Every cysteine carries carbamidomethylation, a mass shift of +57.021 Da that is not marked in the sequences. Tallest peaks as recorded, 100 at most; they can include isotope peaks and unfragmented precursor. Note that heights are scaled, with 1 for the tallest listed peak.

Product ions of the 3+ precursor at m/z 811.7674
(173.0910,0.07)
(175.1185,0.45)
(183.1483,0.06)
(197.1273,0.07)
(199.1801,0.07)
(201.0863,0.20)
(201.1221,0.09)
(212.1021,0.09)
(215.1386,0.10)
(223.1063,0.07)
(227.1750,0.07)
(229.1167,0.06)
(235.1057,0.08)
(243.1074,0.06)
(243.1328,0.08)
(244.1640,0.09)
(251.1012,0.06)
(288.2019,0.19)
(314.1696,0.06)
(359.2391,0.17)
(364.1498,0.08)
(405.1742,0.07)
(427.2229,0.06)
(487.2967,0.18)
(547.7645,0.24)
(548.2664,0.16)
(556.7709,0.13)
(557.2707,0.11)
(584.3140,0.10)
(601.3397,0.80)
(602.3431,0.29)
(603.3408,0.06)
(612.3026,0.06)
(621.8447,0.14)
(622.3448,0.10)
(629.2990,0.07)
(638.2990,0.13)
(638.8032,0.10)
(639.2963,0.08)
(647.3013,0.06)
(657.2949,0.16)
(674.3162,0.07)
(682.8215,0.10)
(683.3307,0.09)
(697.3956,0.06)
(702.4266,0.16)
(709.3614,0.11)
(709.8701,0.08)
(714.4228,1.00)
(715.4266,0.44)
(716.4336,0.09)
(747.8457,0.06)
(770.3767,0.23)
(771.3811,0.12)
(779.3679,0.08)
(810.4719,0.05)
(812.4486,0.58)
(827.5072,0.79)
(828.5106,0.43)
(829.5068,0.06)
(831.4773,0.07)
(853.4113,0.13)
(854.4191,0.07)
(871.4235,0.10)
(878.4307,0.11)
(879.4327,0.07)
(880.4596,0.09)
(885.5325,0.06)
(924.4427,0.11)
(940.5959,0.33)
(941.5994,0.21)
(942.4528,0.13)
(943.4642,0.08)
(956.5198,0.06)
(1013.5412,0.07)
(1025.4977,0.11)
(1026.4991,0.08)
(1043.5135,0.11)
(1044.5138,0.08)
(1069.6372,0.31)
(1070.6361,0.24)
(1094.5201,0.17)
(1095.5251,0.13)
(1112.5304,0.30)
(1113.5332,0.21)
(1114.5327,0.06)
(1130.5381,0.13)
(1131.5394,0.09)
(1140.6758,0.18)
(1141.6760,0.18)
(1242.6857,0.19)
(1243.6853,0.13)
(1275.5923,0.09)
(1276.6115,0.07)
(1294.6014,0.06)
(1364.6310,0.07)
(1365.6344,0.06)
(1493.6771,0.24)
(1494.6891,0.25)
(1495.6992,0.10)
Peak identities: 173.0910: int. TA | 175.1185: y(1) | 197.1273: int. IT-H2O | 199.1801: int. IL-CO | 201.0863: int. AE | 201.1221: a(2) | 215.1386: int. IT | 223.1063: int. SY-CO | 227.1750: int. IL | 229.1167: b(2) | 235.1057: int. YA | 243.1074: int. NQ | 243.1328: int. EI | 251.1012: int. SY | 288.2019: y(2) | 314.1696: int. AEI | 359.2391: y(3) | 364.1498: int. YAE | 487.2967: y(4) | 556.7709: b(11)-H2O(2+) | 557.2707: b(11)-H2O(2+)+i | 584.3140: y(5)-NH3 | 601.3397: y(5) | 602.3431: y(5)+i | 603.3408: y(5)+2i | 629.2990: a(6) | 638.2990: b(12)-H2O(2+) | 638.8032: b(12)-H2O(2+)+i | 647.3013: b(12)(2+) | 657.2949: b(6) | 682.8215: b(13)(2+) | 697.3956: y(6)-NH3 | 714.4228: y(6) | 715.4266: y(6)+i | 716.4336: y(6)+2i | 770.3767: b(7) | 771.3811: b(7)+i | 827.5072: y(7) | 828.5106: y(7)+i | 829.5068: y(7)+2i | 853.4113: b(8)-H2O | 854.4191: b(8)-H2O+i | 871.4235: b(8) | 924.4427: b(9)-H2O | 940.5959: y(8) | 941.5994: y(8)+i | 942.4528: b(9) | 943.4642: b(9)+i | 1025.4977: b(10)-H2O | 1026.4991: b(10)-H2O+i | 1043.5135: b(10) | 1044.5138: b(10)+i | 1069.6372: y(9) | 1070.6361: y(9)+i | 1112.5304: b(11)-H2O | 1113.5332: b(11)-H2O+i | 1114.5327: b(11)-H2O+2i | 1130.5381: b(11) | 1131.5394: b(11)+i | 1140.6758: y(10) | 1141.6760: y(10)+i | 1275.5923: b(12)-H2O | 1364.6310: b(13) | 1365.6344: b(13)+i | 1493.6771: b(14) | 1494.6891: b(14)+i | 1495.6992: b(14)+2i
Best hit: EVYHGAITATSYAEILLNQAIR
P(correct): 0.99
Formula: C109H173N29O34 | Monoisotopic mass: 2432.2700 Da | Backbone bonds with an ion: 17 of 21 | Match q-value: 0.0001 | Precursor neutral mass: 2432.280 Da | Stretches of unproven order: E1-V2, Y3-A6

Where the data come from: Taxonomy: Moorella thermoacetica ATCC 39073. Spores lysed by bead beating, proteins given a short SDS-PAGE migration and in-gel trypsin digestion; nanoLC C18 75-min gradient on a Q Exactive Plus, data-dependent HCD, label-free spectral counting. Digestion protease: trypsin. These are HCD spectra acquired on Exactive Plus.